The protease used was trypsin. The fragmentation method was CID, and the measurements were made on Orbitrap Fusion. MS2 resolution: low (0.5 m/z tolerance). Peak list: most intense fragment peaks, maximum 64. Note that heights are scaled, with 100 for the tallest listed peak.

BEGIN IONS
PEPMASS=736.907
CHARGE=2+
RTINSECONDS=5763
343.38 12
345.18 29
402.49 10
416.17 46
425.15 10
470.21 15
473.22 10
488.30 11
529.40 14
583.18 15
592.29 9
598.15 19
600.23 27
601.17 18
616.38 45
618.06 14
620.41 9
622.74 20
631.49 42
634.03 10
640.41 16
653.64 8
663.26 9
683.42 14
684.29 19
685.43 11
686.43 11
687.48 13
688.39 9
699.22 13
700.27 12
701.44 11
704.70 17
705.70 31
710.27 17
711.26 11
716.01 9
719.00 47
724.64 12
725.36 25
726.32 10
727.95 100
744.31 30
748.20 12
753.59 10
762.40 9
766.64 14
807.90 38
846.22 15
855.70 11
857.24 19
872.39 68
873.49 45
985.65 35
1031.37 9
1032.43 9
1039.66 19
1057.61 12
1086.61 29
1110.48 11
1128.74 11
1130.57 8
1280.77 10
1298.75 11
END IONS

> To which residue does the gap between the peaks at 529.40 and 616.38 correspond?
The two peaks differ by 86.98; this matches serine (S), residue mass 87.03.

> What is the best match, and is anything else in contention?
IDSATLQQSIAGIR
Posterior probability: 99%

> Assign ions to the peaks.
y3 +GIR (345.18), y4 +A (416.17), y5 +I (529.40), y6 +S (616.38), y7 +Q (744.31), y8 +Q (872.39), y9 +L (985.65), y10 +T (1086.61), y12++ +SA (622.74), b5 (488.30), b8 +LQQ (857.24), b10 +SI (1057.61), b13 +AGI (1298.75), b5-H2O (470.21), b6-H2O (583.18), b11-H2O (1110.48), precursor-H2O++ (727.95), y8 M+1 (873.49)

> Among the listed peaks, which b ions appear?
b5, b8, b10 and b13.

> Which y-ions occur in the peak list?
y3, y4, y5, y6, y7, y8, y9, y10 and y12.

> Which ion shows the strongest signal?
That peak, m/z 727.95, is precursor-H2O++: the whole peptide after loss of water.